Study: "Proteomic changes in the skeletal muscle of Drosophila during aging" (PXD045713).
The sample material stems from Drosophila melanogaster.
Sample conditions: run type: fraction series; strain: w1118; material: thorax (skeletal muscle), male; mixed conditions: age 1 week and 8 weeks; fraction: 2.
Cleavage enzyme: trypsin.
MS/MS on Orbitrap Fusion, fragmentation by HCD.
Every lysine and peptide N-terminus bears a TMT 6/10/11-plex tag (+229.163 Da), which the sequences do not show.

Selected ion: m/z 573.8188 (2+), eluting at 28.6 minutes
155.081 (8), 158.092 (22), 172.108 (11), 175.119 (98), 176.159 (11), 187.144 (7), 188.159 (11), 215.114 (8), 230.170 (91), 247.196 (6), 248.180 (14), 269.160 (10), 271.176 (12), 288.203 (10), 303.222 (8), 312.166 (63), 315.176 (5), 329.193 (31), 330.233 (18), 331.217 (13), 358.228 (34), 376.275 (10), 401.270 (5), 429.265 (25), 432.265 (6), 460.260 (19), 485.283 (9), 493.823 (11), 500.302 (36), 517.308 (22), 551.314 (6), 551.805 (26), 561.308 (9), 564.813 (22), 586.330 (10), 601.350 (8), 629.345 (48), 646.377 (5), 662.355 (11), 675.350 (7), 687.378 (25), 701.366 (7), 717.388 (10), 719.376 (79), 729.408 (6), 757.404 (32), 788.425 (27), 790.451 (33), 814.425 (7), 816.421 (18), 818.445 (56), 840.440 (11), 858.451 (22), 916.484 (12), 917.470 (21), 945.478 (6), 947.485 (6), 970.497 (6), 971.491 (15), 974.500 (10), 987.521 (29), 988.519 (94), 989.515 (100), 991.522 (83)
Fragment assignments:
ion	m/z
y1	175.12
cleaved tag	230.17
b5	719.38
y3-17	312.17
b6	818.45
a6	790.45
y3	329.19
y7	687.38
y1-17	158.09
precursor-18(2+)	564.81
b2	460.26
y8	816.42
b1	331.22
b4	662.36
y6	586.33
b3	561.31
y5	485.28
y2-17	215.11
a1	303.22
b5-18	701.37
a2	432.27
Candidates:
1. TETTGVPGR: 99%
Mods: only the fixed ones
Elemental formula: C45[13C]4H84N13[15N]O17
Calculated mass: 1145.6243 Da
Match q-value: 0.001
Observed mass: 1145.623 Da
Residues the ladder does not order: P7-G8